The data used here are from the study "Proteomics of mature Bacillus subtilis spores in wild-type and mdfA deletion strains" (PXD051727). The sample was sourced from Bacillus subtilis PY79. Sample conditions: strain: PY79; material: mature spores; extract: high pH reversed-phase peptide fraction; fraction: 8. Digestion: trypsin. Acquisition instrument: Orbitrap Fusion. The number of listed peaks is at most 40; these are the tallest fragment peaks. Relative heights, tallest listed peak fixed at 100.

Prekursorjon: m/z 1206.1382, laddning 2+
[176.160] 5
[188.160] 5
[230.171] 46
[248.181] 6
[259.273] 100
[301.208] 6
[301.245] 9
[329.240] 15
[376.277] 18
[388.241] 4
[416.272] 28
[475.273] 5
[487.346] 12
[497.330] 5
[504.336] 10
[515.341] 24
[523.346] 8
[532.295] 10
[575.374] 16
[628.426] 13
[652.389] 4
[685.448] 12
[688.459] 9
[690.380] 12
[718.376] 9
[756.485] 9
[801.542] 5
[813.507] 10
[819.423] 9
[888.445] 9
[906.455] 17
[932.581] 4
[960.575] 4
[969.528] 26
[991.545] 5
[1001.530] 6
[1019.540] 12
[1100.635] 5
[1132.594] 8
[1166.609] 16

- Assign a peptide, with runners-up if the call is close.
  (tmt)-ASSGWTSIFIYPGYEFK(tmt) [0.99]

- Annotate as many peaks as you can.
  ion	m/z
whole tag	230.171
b1	301.208
y1	376.277
b2	388.241
b3	475.273
y2	523.346
b4	532.295
y3	652.389
a5	690.380
b5	718.376
b6	819.423
b7-H2O	888.445
b7	906.455
y6	969.528
a8	991.545
b8-H2O	1001.530
b8	1019.540
y7	1132.594
b9	1166.609

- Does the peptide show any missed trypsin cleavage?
  No.

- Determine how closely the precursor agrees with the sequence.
  The theoretical m/z is 1206.1380, which gives an error of +0.2 ppm.

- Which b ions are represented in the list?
  b1, b2, b3, b4, b5, b6, b7, b8 and b9.